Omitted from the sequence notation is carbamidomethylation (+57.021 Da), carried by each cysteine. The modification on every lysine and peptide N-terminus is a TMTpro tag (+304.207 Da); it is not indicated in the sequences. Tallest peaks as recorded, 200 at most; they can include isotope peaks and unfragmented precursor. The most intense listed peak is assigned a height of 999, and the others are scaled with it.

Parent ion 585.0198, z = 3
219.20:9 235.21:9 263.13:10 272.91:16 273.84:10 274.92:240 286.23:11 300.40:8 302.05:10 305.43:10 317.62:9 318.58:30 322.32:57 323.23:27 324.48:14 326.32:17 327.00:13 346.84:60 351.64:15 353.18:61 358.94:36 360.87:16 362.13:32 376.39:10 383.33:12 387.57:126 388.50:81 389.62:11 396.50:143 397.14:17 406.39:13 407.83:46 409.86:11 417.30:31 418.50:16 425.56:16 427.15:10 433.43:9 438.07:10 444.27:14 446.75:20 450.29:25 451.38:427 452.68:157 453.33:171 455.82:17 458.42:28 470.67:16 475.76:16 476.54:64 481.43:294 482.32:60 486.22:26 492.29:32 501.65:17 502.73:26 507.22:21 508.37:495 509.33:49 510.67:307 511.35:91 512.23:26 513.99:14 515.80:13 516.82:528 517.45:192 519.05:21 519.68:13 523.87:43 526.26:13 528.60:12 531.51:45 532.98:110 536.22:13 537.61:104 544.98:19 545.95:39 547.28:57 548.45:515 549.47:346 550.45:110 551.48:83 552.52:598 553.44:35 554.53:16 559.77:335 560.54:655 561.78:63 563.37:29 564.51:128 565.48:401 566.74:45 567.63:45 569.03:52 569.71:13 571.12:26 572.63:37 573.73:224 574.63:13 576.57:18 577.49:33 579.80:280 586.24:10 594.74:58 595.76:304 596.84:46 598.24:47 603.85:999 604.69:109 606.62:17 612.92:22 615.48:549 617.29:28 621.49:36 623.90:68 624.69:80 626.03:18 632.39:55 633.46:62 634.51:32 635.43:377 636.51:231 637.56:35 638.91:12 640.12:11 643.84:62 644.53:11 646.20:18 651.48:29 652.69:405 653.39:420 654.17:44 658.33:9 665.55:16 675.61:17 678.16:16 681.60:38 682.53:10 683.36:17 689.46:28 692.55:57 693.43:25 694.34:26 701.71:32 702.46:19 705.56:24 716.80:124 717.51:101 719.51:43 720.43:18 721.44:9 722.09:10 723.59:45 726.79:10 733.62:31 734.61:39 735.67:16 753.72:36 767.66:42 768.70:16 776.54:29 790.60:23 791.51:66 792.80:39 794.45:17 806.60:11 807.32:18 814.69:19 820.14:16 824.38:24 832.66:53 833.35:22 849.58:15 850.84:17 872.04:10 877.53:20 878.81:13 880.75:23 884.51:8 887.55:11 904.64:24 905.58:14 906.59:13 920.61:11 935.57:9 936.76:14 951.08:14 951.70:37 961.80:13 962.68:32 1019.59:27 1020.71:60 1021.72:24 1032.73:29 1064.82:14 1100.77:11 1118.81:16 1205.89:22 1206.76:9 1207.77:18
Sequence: SLQSALDVSPK (prob. 0.99)
Modified residues: only the fixed ones
Formula: C65[13C]14H135N15[15N]4O24
Precursor error: +5.5 ppm
Backbone bonds with an ion: 9 of 10
Protein's organism: Homo sapiens
Residues whose order the peaks leave open: S1-L2
Assignments:
y1	451.38
y2	548.45
y2++	274.92
y3	635.43
y4	734.61
y6	962.68
y7++	517.45
y9++	624.69
b3	633.46
b5	791.51
b5++	396.50
b6	904.64
b6++	452.68
b7	1019.59
b7++	510.67
b8++	559.77
y4-NH3	717.51
b3-H2O	615.48
b5-H2O++	387.57
b3 iso1	634.51
y4 iso1	735.67
b6 iso1	905.58

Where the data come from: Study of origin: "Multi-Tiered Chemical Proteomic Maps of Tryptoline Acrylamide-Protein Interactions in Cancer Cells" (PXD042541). Derived from Homo sapiens. Digestion: trypsin. Fragmentation: CID. Fragment tolerance: 0.5 m/z.